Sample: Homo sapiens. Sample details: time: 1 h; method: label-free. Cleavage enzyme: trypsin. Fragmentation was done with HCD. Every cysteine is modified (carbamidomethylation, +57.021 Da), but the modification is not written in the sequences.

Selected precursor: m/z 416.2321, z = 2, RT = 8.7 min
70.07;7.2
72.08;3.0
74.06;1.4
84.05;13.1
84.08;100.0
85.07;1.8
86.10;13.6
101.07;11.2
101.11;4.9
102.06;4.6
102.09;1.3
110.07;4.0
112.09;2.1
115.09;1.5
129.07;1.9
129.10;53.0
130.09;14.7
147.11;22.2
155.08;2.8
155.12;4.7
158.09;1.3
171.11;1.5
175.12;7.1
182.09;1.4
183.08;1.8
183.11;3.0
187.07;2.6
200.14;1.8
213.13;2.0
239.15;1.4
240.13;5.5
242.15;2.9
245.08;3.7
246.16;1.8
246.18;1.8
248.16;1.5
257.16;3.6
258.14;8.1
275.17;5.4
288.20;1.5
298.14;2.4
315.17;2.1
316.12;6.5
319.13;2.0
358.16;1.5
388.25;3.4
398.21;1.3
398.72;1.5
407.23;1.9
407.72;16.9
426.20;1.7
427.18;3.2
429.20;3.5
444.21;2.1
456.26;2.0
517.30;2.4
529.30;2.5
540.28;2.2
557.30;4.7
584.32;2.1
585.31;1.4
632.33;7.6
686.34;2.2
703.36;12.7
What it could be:
1. KADELQK - very strong, 99%
Mass error: -0.2 ppm
Matched intensity: 81%
Backbone bonds with an ion: 6 of 6
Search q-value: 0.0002
From protein: Nucleobindin-2 (NUCB2, P80303)
Species: Homo sapiens
Precursor neutral mass: 830.450 Da
Peak annotations: y1 = 147.11 | y2 = 275.17 | y3 = 388.25 | y4 = 517.30 | y5 = 632.33 | y6 = 703.36 | b2 = 200.14 | b3 = 315.17 | b4 = 444.21 | b5 = 557.30 | y1-H2O = 129.10 | y1-NH3 = 130.09 | y2-H2O = 257.16 | y2-NH3 = 258.14 | y6-NH3 = 686.34 | b2-NH3 = 183.11 | b3-NH3 = 298.14 | b4-H2O = 426.20 | b4-NH3 = 427.18 | b5-NH3 = 540.28 | a1 = 101.11 | a5 = 529.30 | precursor-H2O++ = 407.23 | precursor-NH3++ = 407.72 | internal ADE = 316.12 | internal DEL = 358.16 | internal ADEL = 429.20 | immonium E-H2O = 84.05 | immonium K-NH3 = 84.08 | immonium L/I = 86.10 | immonium Q = 101.07 | immonium E = 102.06